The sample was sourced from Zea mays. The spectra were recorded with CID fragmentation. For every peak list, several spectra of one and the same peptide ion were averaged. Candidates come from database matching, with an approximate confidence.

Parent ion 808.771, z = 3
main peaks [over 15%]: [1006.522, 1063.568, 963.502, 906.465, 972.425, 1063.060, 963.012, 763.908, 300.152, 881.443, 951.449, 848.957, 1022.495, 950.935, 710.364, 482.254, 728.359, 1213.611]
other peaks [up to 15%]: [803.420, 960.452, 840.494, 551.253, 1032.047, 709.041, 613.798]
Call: EGILSLDGLSLLLKPASQPDDSR (90%)
PTMs: none
Explained intensity: 75%
Order not shown by the fragments: E1-I3, G8-L9, S10-L12, L13-K14, P15-R23
Peak annotations:
- y19^2, 1006.522
- y20^2 iso1, 1063.568
- y18^2 iso1, 963.502
- y17^2, 906.465
- y9, 972.425
- y20^2, 1063.060
- y18^2, 963.012
- y14^2, 763.908
- b3, 300.152
- y16^2, 848.957
- b7-H2O, 710.364
- b5-H2O, 482.254
- y11, 1213.611
- y20^3, 709.041